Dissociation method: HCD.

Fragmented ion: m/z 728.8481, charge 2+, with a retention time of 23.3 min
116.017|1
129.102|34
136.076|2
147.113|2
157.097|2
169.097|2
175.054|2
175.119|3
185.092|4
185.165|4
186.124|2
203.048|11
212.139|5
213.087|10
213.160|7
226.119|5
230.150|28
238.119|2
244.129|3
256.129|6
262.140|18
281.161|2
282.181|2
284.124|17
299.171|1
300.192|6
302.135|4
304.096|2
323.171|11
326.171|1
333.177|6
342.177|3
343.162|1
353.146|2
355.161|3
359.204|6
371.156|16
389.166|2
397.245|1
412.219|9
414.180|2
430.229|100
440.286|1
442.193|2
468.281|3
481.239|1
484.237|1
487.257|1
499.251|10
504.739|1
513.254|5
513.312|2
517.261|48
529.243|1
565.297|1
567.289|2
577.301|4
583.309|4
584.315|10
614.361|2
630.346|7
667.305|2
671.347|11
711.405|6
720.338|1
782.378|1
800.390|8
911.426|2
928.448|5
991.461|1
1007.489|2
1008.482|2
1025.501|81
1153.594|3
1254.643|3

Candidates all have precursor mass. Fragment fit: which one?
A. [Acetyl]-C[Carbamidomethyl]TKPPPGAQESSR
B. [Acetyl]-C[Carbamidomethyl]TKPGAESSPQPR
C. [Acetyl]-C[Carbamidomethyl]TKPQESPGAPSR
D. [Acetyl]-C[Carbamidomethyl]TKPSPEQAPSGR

(C)
Matching the b and y ions to the spectrum gives 10 for A, 13 for B, 15 for C and 11 for D.

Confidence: high
Annotated peaks: y10+ (1025.50), ESPG internal (371.16), y7+ (671.35), PGAP internal (323.17), b1+ (203.05), y6+ (584.32), y8+ (800.39), APS internal (256.13), y3+ (359.20), y10++ (513.25), y9+ (928.45), PGA internal (226.12), y11++ (577.30), y1+ (175.12), y11+ (1153.59), y3-NH3+ (342.18), y12+ (1254.64), PQE internal (355.16), y10-NH3+ (1008.48), a1+ (175.05), b2+ (304.10), PQES internal (442.19), y6-NH3+ (567.29), y9-NH3+ (911.43), y10-H2O+ (1007.49), b3-H2O+ (414.18), APS-H2O internal (238.12), y10-NH3++ (504.74), b4+ (529.24), y8-H2O+ (782.38), y5+ (487.26), precursor-NH3++ (720.34)